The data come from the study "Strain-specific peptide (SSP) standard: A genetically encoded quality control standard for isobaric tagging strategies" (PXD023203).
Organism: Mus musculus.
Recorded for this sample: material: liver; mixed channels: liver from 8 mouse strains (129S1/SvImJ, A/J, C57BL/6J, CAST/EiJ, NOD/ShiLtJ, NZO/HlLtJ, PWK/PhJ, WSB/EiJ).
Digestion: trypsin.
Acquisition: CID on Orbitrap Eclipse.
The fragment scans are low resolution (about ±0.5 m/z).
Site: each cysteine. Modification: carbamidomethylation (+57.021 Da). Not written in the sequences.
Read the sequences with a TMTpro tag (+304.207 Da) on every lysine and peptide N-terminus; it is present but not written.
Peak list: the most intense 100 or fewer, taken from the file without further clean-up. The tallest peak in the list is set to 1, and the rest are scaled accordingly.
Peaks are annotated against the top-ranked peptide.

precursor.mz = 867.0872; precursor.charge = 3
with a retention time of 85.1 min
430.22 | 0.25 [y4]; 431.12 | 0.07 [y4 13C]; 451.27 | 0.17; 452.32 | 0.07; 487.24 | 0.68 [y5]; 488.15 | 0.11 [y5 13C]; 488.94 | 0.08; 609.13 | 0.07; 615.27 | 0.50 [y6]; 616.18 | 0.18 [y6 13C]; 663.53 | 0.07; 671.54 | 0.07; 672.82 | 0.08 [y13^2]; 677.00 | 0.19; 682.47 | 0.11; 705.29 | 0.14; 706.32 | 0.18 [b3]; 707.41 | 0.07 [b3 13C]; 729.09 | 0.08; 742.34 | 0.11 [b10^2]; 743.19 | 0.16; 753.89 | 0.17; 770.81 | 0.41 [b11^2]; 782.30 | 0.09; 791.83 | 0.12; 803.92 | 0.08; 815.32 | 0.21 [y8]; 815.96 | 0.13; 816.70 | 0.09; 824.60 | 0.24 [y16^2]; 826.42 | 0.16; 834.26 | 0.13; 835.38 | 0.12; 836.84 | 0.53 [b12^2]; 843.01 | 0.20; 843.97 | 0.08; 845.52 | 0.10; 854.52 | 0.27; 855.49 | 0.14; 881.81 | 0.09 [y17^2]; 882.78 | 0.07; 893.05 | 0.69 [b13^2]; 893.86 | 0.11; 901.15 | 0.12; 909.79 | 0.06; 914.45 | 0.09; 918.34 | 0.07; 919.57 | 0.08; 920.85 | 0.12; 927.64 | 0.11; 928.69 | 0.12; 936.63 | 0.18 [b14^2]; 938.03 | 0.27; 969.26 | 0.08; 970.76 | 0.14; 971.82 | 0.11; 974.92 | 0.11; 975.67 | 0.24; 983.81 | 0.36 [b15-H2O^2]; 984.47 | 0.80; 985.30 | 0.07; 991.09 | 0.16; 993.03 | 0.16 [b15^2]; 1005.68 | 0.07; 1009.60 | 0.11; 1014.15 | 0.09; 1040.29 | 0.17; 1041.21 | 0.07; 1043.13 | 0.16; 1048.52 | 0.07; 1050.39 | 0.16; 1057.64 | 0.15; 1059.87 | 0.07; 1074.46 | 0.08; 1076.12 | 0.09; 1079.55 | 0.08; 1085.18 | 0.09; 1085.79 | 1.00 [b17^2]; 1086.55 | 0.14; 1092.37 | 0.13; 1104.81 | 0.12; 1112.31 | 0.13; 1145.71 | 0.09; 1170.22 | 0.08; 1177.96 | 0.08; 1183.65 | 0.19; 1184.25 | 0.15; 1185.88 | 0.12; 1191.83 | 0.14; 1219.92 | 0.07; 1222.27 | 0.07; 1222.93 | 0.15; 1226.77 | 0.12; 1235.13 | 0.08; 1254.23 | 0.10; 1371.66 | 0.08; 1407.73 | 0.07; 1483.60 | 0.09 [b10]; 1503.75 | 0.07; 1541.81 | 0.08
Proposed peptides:
- CQLMDSSEDLGMLSIQGPASR, 90%
Mods: only the fixed ones; Molecular formula: C100[13C]7H180N28[15N]2O38S3; Calculated mass: 2598.2412 Da; Error: -0.6 ppm; Share of listed intensity explained: 39%; Protein match: Sarcosine dehydrogenase, mitochondrial (Sardh, Q99LB7); Position in protein: 672-692; Taxon: Mus musculus; Observed mass: 2598.240 Da